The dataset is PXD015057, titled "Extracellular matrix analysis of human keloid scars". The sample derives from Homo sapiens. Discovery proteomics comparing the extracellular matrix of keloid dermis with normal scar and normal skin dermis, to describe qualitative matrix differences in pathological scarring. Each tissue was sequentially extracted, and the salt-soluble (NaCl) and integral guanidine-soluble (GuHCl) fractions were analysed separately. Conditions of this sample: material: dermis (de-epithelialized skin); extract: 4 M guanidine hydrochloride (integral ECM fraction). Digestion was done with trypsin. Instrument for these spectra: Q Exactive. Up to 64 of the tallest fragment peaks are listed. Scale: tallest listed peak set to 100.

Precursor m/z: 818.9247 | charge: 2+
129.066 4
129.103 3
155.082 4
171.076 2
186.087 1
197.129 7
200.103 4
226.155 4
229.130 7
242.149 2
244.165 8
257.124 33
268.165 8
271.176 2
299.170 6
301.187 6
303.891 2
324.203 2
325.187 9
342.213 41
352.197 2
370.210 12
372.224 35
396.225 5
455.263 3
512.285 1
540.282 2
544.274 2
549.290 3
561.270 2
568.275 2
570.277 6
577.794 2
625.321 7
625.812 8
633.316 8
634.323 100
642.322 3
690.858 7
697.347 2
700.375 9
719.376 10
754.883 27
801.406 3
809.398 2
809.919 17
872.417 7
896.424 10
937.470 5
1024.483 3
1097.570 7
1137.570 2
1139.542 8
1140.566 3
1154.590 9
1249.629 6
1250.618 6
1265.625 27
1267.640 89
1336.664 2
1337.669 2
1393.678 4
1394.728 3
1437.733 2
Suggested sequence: GAAGLP[Oxidation]GPKGDRGDAGPK (90%)
Elemental formula: C68H113N23O24 | Intensity explained: 87% | Bond coverage: 12 of 17 | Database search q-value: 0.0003 | Protein: Collagen alpha-1(I) chain (COL1A1, P02452) | Location: 734-751 | Neutral mass: 1635.835 Da | Order not fixed by the main ion series: G1-A2, P8-K9, G10-D11, G13-D14, P17-K18
Fragment matches:
129.066 b2
129.103 y1-H2O
155.082 internal GP
171.076 internal P[Oxidation]G
200.103 b3
226.155 y2-H2O
229.130 a4
242.149 internal AGL
244.165 y2
257.124 b4
301.187 y3
342.213 a5
352.197 b5-H2O
370.210 b5
372.224 y4
396.225 internal P[Oxidation]GPK
512.285 a7
540.282 b7
544.274 y6
549.290 y11++
568.275 internal P[Oxidation]GPKGD
577.794 y12++
625.321 y13-H2O++
625.812 y13-NH3++
633.316 b14++
634.323 y13++
690.858 y14++
697.347 b16++
700.375 y7
719.376 y15++
754.883 y16++
809.919 parent-H2O++
872.417 y9
937.470 b11
1097.570 y11
1137.570 y12-NH3
1154.590 y12
1249.629 y13-H2O
1250.618 y13-NH3
1265.625 b14
1267.640 y13
1336.664 b15
1337.669 b15 M+1
1393.678 b16
1437.733 y15